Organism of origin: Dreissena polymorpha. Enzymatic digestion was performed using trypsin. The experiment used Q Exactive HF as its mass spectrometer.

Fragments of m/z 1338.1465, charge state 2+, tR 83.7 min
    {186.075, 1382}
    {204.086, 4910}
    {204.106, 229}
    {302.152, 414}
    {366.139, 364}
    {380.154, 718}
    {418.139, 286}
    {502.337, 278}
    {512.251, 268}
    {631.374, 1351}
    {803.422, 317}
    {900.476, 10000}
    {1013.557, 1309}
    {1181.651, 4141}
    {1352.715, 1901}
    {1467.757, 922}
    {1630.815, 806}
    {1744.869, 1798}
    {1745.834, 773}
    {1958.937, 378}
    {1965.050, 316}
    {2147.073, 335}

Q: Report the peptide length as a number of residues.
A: 25 residues long.

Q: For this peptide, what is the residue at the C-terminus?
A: Arginine, written R.

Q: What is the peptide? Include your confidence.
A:
1) GMLLNGMDVNYDGNPALPGDELLTR (0.99)

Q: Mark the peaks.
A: 502.34 y4 | 631.37 y5 | 803.42 y7 | 900.48 y8 | 1013.56 y9 | 1181.65 y11 | 1352.72 y13 | 1467.76 y14 | 1630.82 y15 | 1744.87 y16 | 1958.94 y18 | 302.15 b3 | 512.25 b5-17 | 418.14 int. NGMD

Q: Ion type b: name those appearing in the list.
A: b3.